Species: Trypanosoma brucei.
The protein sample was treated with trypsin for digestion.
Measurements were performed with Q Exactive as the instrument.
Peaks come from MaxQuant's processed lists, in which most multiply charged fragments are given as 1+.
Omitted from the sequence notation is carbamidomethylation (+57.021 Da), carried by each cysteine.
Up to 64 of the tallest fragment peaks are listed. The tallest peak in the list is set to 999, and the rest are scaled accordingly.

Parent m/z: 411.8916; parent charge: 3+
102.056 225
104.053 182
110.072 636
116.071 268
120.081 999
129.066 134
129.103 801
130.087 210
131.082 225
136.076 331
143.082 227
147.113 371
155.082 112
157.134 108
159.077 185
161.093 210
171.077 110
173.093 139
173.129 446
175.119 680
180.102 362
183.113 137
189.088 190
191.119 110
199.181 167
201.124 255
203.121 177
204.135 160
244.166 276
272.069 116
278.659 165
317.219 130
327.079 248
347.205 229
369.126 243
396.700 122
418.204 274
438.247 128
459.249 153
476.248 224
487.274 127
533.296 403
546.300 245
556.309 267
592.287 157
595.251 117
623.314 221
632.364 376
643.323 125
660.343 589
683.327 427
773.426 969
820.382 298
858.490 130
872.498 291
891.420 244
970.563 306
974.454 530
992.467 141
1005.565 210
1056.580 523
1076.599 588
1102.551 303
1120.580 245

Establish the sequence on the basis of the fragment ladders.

The neutral mass is 1232.653 Da for the 3+ precursor at m/z 411.8916.

The y series is read from the C-terminus and starts from water plus a proton (19.018):
y1 175.119: +156.101 = R
y3 418.204: +243.085 = perhaps D + Q, or E + N, or G + W (order unknown)
y4 546.300: +128.096 = K
y5 660.343: +114.043 = N
y6 773.426: +113.083 = L/I
y7 872.498: +99.072 = V
y9 1120.580: +248.082 = perhaps M(+15.99) + T (order unknown)
Delta (MH+ - last y): 113.08 = L/I

From these steps alone: L[gap 248.082]VLNK[gap 243.085]R. Mass does not tell L from I, so L stands for either.

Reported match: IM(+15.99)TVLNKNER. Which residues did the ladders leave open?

M(+15.99)T accounts for the 248.082 gap (calc. 248.083).
NE accounts for the 243.085 gap (calc. 243.086).
Its calculated mass is 1232.655 Da, and the precursor gives 1232.653.

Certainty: very strong, 99%
Ion assignments: 175.119 (y1+), 418.204 (y3+), 546.300 (y4+), 660.343 (y5+), 773.426 (y6+), 872.498 (y7+), 487.274 (y8++), 1120.580 (y9+), 643.323 (y5-NH3+), 1056.580 (y9-CH4SO+), 102.056 (imm E), 104.053 (imm M)